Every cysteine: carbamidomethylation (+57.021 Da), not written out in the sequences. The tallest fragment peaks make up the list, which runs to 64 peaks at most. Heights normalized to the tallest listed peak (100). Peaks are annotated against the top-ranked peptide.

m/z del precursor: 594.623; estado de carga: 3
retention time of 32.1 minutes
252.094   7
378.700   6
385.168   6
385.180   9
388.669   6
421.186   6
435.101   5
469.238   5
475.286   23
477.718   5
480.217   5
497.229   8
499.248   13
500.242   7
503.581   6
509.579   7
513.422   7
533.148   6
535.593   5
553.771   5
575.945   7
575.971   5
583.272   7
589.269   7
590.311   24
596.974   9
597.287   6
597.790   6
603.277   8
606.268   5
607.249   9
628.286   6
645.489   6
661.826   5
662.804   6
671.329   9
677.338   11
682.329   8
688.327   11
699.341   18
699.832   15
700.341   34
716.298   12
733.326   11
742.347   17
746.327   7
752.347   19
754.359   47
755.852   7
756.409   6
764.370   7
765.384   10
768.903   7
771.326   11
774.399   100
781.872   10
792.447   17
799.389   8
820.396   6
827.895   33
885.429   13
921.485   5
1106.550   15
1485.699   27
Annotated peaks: y4+ 475.286, y5+ 590.311, y6+ 677.338, y7+ 774.399, y10+ 1106.550, y10++ 553.771, y11++ 597.287, y13++ 699.341, b5+ 385.180, b7+ 589.269, b9+ 733.326, y7-H2O++ 378.700, y8-NH3+ 885.429, y12-H2O++ 661.826, y14-H2O++ 754.359, b9-NH3+ 716.298, int(PSDAK) 499.248, int(PSDAKE) 628.286, y11++ 13C 597.790
First choice: GAGAQGFSGFQPSDAKEK [probable, 90%]
Formula: C77H116N22O27; Theoretical neutral mass: 1780.8380 Da; Intensity explained: 44%; Cleavages seen: 8 of 17; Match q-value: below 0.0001; Precursor neutral mass: 1780.847 Da; Order not shown by the fragments: G1-Q5, G6-F7, F10-Q11, A15-K18

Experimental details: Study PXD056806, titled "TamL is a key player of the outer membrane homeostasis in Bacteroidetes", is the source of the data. Organism: Flavobacterium johnsoniae. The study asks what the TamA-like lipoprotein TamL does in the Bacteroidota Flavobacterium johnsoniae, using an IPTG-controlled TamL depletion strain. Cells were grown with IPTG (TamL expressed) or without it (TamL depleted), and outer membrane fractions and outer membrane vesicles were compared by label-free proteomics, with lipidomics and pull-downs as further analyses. The sample: medium: CYE medium. Digest: trypsin. Note that the instrument was timsTOF Pro.